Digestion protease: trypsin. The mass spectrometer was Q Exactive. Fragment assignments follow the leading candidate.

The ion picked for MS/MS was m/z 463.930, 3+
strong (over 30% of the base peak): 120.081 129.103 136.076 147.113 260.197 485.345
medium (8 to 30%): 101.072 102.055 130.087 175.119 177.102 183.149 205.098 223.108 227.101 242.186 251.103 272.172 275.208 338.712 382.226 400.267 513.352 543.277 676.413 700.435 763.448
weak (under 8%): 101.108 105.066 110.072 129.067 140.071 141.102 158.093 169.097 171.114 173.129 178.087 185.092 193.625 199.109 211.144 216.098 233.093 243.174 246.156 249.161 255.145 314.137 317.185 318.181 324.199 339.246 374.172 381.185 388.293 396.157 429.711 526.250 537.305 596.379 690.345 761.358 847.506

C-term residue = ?
K = lysine.

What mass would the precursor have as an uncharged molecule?
The calculation (m/z − 1.00728) × 3 returns 1388.768 Da.

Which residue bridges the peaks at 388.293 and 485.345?
Observed difference: 97.052. Matching residue: proline (P). Residue mass: 97.053.

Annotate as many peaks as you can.
  129.10 y1-H2O
  120.08 immonium F
  147.11 y1
  485.35 y4
  101.07 immonium Q
  130.09 y1-NH3
  102.06 immonium E
  275.21 y2
  543.28 b5
  700.44 y6
  537.31 y9(2+)
  690.35 b6
  596.38 y5-NH3
  526.25 b5-NH3
  243.17 y4(2+)
  374.17 internal PEF
  388.29 y3
  314.14 internal SPE
  317.19 b3
  199.11 b4-NH3(2+)
  101.11 a1
  847.51 y7

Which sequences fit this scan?
KTSPEFSQPLKK (very strong)